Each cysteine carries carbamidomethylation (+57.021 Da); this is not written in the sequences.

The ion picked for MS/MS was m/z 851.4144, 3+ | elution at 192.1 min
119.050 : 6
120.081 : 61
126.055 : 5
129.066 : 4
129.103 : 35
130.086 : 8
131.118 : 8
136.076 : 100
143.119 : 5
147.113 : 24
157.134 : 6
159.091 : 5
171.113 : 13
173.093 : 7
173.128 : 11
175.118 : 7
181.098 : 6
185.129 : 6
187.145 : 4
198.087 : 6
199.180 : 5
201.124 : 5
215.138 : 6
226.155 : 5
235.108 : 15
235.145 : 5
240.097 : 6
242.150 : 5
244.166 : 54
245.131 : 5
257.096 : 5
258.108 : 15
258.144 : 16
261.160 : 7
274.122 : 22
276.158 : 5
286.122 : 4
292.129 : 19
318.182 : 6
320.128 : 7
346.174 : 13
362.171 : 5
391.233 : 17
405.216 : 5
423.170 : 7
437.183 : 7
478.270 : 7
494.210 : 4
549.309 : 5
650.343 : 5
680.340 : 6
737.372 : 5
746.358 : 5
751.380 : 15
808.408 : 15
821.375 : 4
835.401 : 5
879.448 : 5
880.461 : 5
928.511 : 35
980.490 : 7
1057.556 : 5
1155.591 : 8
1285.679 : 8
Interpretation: ATMM[Oxidation]LTVGGTAYAIYQLAMASFPK - uncertain, 55%; alternatively ATM[Oxidation]MLTVGGTAYAIYQLAMASFPK - outside chance, 35%
Protein match: Cytochrome c oxidase subunit 7A2, mitochondrial (A0ABI7XI52) | Residues: 27-50
Identified fragments, taking the likeliest candidate: 120.081 = immonium F, 129.103 = y1-H2O, 130.086 = y1-NH3, 136.076 = immonium Y, 147.113 = y1, 157.134 = int AI-CO, 173.093 = b2, 173.128 = int TV-CO, 185.129 = int AI, 187.145 = int LT-CO, 201.124 = int TV, 215.138 = int LT, 226.155 = y2-H2O, 235.108 = int AY, 242.150 = int QL, 244.166 = y2, 258.144 = int TVG, 274.122 = int AMA, 286.122 = b3-H2O, 292.129 = int YQ, 391.233 = y3, 405.216 = int IYQ, 437.183 = int MASF, 478.270 = y4, 549.309 = y5, 680.340 = y6, 746.358 = b7-H2O, 751.380 = y7, 821.375 = b8, 1155.591 = y10

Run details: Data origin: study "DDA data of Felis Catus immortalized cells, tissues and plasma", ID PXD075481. The sample analysed here came from Felis catus. Experimental condition: material: brain tissue; health: healthy. enzyme=trypsin. Recorded with HCD fragmentation (instrument: Q Exactive HF).